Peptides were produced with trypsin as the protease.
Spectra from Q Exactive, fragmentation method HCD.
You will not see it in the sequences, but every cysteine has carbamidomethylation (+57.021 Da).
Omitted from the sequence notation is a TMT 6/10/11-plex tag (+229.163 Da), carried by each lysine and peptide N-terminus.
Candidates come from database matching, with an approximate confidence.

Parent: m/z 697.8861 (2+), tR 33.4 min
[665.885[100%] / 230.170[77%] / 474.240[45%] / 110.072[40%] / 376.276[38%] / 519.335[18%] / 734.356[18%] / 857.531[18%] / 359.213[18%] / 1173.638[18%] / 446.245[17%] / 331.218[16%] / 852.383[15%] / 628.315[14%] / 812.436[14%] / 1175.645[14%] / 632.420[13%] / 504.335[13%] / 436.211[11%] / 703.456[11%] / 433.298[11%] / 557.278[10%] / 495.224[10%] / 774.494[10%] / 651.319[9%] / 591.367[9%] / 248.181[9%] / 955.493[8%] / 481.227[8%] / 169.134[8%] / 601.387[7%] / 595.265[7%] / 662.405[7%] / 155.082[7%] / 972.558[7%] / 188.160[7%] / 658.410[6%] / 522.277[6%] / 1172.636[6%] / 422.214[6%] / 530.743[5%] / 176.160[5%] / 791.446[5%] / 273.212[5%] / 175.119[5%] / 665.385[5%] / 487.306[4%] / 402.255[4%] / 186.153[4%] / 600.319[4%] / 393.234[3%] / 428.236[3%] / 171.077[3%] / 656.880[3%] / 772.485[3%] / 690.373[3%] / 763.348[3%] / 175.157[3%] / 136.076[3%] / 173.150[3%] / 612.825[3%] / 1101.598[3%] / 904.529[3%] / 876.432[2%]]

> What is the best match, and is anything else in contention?
EDM(ox)AALE(me)K (prob. 90%)

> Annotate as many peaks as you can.
376.276	y1
519.335	y2
632.420	y3
703.456	y4
774.494	y5
359.213	b1
474.240	b2
763.348	b5
876.432	b6
857.531	y6-CH4SO
972.558	y7-CH4SO
557.278	b3-CH4SO
628.315	b4-CH4SO
812.436	b6-CH4SO
955.493	b7-CH4SO
331.218	a1
446.245	a2
665.885	parent-CH4SO 2+
230.170	whole tag

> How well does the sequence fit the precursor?
Calculated m/z: 697.8837; error: +3.4 ppm.